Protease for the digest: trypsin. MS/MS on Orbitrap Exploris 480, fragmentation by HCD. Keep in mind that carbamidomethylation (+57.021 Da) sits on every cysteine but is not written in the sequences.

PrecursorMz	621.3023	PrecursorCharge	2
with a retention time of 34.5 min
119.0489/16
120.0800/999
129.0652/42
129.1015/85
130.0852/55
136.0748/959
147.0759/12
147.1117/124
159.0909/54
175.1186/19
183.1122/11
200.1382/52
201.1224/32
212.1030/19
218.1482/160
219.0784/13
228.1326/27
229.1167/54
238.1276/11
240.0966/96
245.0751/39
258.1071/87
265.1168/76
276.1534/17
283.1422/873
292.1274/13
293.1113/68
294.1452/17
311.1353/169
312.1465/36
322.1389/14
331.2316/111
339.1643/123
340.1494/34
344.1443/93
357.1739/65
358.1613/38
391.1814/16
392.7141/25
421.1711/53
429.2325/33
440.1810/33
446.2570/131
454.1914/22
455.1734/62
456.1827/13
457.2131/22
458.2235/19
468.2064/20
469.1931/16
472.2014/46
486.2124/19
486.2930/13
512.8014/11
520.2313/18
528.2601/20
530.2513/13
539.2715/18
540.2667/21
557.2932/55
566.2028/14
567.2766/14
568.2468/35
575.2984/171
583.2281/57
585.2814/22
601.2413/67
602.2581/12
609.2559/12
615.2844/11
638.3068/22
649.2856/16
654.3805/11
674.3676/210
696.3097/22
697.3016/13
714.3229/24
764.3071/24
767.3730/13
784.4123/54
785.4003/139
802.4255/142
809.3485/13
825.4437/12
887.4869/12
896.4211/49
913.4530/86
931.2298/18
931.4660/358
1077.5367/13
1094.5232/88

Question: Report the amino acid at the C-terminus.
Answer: Lysine, K.

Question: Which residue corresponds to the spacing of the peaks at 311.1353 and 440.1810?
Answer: Delta = 129.0457; match: glutamate (E) (residue mass 129.0426).

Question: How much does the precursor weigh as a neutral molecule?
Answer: 1240.590 Da, which is the difference m/z − 1.00728 multiplied by 2.

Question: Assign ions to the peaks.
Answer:
- 120.0800: imm F
- 129.1015: y1-H2O
- 130.0852: y1-NH3
- 136.0748: imm Y
- 147.1117: y1
- 200.1382: y2-H2O
- 201.1224: y2-NH3
- 218.1482: y2
- 228.1326: internal QV
- 229.1167: internal VE
- 240.0966: internal EQ-H2O
- 245.0751: internal ED
- 258.1071: internal EQ
- 265.1168: internal YE-CO
- 283.1422: a2
- 293.1113: internal YE
- 311.1353: b2
- 331.2316: y3
- 339.1643: internal EQV-H2O
- 340.1494: internal EDI-H2O
- 344.1443: internal VED
- 357.1739: internal EQV
- 358.1613: internal EDI
- 392.7141: y7-H2O++
- 421.1711: internal YEQ
- 429.2325: y4-NH3
- 440.1810: b3
- 446.2570: y4
- 472.2014: internal QVED
- 486.2124: internal EQVE
- 557.2932: y5-H2O
- 575.2984: y5
- 674.3676: y6
- 784.4123: y7-H2O
- 785.4003: y7-NH3
- 802.4255: y7
- 913.4530: y8-H2O
- 931.4660: y8
- 1094.5232: y9

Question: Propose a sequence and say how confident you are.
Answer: FYEQVEDIAK
Reliability: 99%

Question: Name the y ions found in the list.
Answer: y1, y2, y3, y4, y5, y6, y7, y8 and y9.

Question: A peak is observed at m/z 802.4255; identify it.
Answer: m/z 802.4255 is labelled y7, which refers to the last 7 residues (QVEDIAK), charge 1+.